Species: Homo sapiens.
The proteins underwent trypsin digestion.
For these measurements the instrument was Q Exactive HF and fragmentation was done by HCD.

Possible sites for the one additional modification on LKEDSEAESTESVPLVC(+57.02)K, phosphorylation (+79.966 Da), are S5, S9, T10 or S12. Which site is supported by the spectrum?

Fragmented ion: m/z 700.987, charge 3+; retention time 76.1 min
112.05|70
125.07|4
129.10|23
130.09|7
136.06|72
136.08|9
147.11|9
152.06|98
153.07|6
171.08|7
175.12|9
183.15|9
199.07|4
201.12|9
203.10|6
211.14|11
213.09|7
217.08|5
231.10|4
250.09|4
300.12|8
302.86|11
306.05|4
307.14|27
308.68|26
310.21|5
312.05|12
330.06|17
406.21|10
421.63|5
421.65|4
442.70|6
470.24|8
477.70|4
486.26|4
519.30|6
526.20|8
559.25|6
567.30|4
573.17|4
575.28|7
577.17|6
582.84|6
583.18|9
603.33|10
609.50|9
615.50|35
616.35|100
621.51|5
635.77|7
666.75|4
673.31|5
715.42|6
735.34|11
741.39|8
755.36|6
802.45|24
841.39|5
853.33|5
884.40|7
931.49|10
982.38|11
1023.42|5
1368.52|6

The modification is on S5: LKEDS(+79.97)EAESTESVPLVC(+57.02)K. S5 accounts for b7+ at 853.33 and b8+ at 982.38, which S9 cannot do. Checked against b7+ at 853.33 and b8+ at 982.38: S5 fits, no fit for T10. With the modification on S5 there is a fit to y7+ at 802.45, y8+ at 931.49 and b8+ at 982.38; with it on S12 there is not.

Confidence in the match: 99%
Peak identities:
y1-H2O+: 129.10
y1-NH3+: 130.09
y1+: 147.11
y2+: 307.14
y5++: 308.68
int(VPL): 310.21
y3+: 406.21
b8-H3PO4++: 442.70
int(PLVC(+57.02)): 470.24
b4+: 486.26
y4+: 519.30
b9-H2O++: 526.20
y5+: 616.35
y6+: 715.42
b7-H3PO4+: 755.36
y7+: 802.45
b7+: 853.33
b8-H3PO4+: 884.40
y8+: 931.49
b8+: 982.38
b12-H2O+: 1368.52